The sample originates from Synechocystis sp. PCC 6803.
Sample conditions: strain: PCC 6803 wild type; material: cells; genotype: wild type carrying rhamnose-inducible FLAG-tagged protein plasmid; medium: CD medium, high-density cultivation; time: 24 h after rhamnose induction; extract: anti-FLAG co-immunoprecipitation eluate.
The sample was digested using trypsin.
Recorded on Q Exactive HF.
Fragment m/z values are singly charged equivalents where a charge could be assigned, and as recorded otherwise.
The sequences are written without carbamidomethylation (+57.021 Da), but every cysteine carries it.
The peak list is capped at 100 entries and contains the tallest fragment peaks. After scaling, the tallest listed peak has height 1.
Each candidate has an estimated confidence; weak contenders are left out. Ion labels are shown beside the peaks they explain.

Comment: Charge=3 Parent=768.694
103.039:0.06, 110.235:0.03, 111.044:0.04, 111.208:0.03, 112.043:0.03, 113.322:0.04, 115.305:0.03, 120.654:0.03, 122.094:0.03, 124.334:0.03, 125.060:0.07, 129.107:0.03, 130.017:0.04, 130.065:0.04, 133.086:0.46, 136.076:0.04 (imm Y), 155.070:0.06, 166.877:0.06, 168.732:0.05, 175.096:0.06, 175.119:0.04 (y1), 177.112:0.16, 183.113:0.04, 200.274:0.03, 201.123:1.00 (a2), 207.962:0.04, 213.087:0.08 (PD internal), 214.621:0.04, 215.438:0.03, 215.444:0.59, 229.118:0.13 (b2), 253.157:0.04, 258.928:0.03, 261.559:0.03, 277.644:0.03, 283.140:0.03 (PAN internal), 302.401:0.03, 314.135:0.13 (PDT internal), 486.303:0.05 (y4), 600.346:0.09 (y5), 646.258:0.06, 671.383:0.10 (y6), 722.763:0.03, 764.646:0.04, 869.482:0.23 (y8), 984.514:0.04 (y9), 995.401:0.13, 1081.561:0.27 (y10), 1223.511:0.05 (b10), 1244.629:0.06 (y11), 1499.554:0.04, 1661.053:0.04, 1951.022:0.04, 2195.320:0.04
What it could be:
- DLGSSNYHWYPDTPANPTIR (high)
Mods: none
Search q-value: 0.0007
Protein match: Circadian input-output histidine kinase CikA (sll1353, P73519)
Position in protein: 410-429
Precursor neutral mass: 2303.060 Da
Order not fixed by the main ion series: D1-L2, G3-W9, T13-P14, P17-I19